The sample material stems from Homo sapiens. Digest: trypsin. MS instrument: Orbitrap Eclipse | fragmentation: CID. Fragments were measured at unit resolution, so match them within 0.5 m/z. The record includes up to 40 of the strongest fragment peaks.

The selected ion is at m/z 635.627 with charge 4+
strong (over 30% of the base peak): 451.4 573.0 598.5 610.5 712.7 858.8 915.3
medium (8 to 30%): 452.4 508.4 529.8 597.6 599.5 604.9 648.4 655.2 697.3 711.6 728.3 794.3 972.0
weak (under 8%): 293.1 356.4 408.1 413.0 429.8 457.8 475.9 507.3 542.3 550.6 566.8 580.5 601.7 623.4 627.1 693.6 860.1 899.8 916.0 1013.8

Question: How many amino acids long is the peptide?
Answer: 13 residues in total.

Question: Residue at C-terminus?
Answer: It is lysine (K).

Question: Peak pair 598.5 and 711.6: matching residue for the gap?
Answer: The distance between the peaks is 113.1, which fits the residue mass of leucine or isoleucine (L/I), 113.1.

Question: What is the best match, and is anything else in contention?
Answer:
1. (tmtpro)-LDLTEK(tmtpro)DYEILFK(tmtpro): 99%

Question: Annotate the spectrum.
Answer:
356.4 y(3)^2
413.0 y(4)^2
451.4 y(1)
452.4 y(1) iso1
580.5 y(2)-H2O
598.5 y(2)
599.5 y(2) iso1
655.2 b(6)^2
693.6 y(3)-H2O
711.6 y(3)
712.7 b(7)^2
794.3 b(8)^2
858.8 b(9)^2
915.3 b(10)^2
972.0 b(11)^2

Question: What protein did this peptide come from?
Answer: Gamma-glutamyl hydrolase (GGH, Q92820), residues 76 to 88.

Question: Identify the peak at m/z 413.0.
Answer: The peak at m/z 413.0 is assigned to y(4)^2, which represents the last 4 residues (ILFK), charge 2+.

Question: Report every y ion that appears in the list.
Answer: y1, y2, y3 and y4.

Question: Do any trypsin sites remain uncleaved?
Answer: 1; cleavage was missed after K6.